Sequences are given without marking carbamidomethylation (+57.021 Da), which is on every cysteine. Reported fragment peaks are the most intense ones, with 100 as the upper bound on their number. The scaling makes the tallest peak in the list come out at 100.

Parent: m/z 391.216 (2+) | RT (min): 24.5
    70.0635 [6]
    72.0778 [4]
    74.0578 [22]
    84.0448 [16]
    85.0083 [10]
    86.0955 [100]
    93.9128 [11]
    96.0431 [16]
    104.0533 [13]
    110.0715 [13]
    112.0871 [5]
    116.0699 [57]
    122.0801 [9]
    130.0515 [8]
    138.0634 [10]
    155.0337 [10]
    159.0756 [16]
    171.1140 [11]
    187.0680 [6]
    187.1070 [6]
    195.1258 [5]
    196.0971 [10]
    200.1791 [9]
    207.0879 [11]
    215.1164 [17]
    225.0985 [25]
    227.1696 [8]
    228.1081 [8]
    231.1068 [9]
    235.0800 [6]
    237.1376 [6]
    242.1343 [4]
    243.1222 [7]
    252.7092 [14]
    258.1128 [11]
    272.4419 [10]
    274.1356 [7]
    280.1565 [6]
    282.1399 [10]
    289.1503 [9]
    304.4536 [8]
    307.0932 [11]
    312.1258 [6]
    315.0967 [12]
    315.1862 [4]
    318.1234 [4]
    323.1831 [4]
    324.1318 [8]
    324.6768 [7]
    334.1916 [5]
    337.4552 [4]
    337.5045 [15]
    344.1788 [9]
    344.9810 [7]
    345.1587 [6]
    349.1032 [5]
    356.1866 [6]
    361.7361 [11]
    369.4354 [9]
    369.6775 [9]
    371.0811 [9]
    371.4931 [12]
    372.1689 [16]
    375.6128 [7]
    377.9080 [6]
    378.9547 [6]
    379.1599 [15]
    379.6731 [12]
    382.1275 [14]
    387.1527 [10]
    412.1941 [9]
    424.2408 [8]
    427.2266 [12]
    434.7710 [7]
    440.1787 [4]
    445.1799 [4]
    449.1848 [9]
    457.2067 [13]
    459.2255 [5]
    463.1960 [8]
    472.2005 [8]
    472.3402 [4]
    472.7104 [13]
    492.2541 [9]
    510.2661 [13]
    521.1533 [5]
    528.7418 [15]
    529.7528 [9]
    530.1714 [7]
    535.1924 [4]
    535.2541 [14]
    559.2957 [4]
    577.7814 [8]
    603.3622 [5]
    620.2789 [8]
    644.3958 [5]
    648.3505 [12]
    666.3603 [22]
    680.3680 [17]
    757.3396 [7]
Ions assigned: imm L/I = 86.10, y1 = 116.07, b7 = 666.36, y7 = 680.37, b2 = 159.08, y5 = 510.27, imm H = 110.07, b7-18 = 648.35, y5-18 = 492.25, y3 = 274.14, b7-18^2 = 324.68, y2 = 187.11, imm P = 70.06
Candidates:
1) TGLVHSAP (prob. 0.99)
Share of listed intensity explained: 27%
Bonds covered: 6 of 7
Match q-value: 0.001
From protein: Isoleucine--tRNA ligase (ileS, M0J5W5)
Residues: 348-355
Taxon: Haloferax mediterranei
Measured neutral mass: 780.417 Da
Peptide ends: one end was not made by the enzyme
Residues whose order the peaks leave open: V4-H5

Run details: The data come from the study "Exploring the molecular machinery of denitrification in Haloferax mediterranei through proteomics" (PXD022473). Species sampled: Haloferax mediterranei ATCC 33500. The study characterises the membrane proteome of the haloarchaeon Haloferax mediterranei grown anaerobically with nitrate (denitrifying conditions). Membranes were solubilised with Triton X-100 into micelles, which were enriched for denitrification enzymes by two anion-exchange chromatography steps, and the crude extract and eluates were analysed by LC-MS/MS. The sample: strain: R-4 (ATCC 33500); material: membrane fraction (detergent micelles); genotype: wild type; treatment: anaerobic with 50 mM nitrate (denitrifying); time: 6 days anaerobic incubation; medium: 20% salt water with 0.5% yeast extract; extract: Triton X-100 solubilised membrane proteins; method: reversed-phase peptide LC, positive ESI QTOF, Auto MS/MS. Cleavage enzyme: trypsin. MS/MS fragmentation: CID.